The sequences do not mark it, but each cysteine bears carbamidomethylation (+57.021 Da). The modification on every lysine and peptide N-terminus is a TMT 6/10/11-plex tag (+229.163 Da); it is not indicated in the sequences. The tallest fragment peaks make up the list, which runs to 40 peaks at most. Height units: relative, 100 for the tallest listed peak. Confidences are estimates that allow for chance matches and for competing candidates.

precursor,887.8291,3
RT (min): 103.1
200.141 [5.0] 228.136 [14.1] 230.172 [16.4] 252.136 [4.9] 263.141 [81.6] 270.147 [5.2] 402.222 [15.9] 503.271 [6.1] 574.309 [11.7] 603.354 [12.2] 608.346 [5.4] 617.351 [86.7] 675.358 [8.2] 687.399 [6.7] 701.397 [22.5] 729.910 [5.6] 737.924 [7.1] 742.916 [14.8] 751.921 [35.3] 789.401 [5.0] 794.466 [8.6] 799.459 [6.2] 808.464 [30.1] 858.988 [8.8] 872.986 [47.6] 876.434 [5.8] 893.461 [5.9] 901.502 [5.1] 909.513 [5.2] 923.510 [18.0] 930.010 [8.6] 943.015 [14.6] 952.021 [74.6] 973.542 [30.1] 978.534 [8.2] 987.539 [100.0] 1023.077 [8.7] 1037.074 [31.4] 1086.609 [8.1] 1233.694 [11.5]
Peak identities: 987.539 b(17)++; 617.351 b(9)++; 263.141 y(2); 952.021 b(16)++; 872.986 b(14)++; 751.921 b(12)++; 1037.074 b(18)++; 808.464 b(13)++; 701.397 b(11)++; 923.510 b(15)++; 230.172 whole tag; 402.222 b(2); 742.916 b(12)-H2O++; 943.015 b(16)-H2O++; 228.136 internal VQ; 574.309 b(4); 1233.694 b(9); 978.534 b(17)-H2O++; 675.358 b(5); 1086.609 b(19)++; 799.459 b(13)-H2O++; 503.271 b(3); 876.434 b(8); 608.346 b(9)-H2O++; 270.147 internal PAT; 200.141 internal VQ-CO; 789.401 b(7); 252.136 internal PAT-H2O
Match: GDTATGGSKPATLETGAVVQVPF (99%)
Modified residues: only the fixed ones | Formula: C112[13C]8H195N27[15N]2O38 | Precursor mass error: +8.6 ppm | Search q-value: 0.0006 | Protein's organism: Desulfitobacterium hafniense | Measured neutral mass: 2660.465 Da | Cleavage: one end was not made by the enzyme

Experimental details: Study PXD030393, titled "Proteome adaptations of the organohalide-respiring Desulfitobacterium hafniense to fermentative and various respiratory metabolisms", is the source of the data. The sample is from Desulfitobacterium hafniense DCB-2. Conditions of this sample: strain: DCB-2; material: cells; extract: OFF-Gel peptide fraction; fraction: 01. Proteolysis was carried out with trypsin. Run on Orbitrap Fusion Lumos, fragmented with HCD.